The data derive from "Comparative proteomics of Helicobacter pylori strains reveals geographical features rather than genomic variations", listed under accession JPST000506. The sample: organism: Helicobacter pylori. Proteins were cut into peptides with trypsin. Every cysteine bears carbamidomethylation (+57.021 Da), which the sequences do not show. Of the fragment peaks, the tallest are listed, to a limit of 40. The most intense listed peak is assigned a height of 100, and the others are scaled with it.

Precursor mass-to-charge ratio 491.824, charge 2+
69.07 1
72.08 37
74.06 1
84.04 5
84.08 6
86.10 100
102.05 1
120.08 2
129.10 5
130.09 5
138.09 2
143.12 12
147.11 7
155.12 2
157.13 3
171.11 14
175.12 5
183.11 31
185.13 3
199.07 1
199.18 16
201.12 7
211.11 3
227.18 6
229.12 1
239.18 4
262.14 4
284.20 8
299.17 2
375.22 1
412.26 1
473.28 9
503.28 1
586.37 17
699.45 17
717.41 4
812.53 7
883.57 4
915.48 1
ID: VAILINALR
Chance of being right: 0.99
Elemental formula: C45H83N13O11; Intensity explained: 73%; Backbone bonds with an ion: 6 of 8; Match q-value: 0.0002; Species: Helicobacter pylori; Measured neutral mass: 981.633 Da
Labelled peaks:
69.07 1 ?
72.08 37 V immonium
74.06 1 ?
84.04 5 ?
84.08 6 ?
86.10 100 L/I immonium
102.05 1 ?
120.08 2 ?
129.10 5 ?
130.09 5 ?
138.09 2 ?
143.12 12 a2
147.11 7 ?
155.12 2 ?
157.13 3 int. AI-CO
171.11 14 b2
175.12 5 y1
183.11 31 ?
185.13 3 int. AI
199.07 1 ?
199.18 16 int. IL-CO
201.12 7 ?
211.11 3 ?
227.18 6 int. IL
229.12 1 ?
239.18 4 ?
262.14 4 ?
284.20 8 b3
299.17 2 int. INA
375.22 1 ?
412.26 1 int. LINA
473.28 9 y4
503.28 1 ?
586.37 17 y5
699.45 17 y6
717.41 4 ?
812.53 7 y7
883.57 4 y8
915.48 1 ?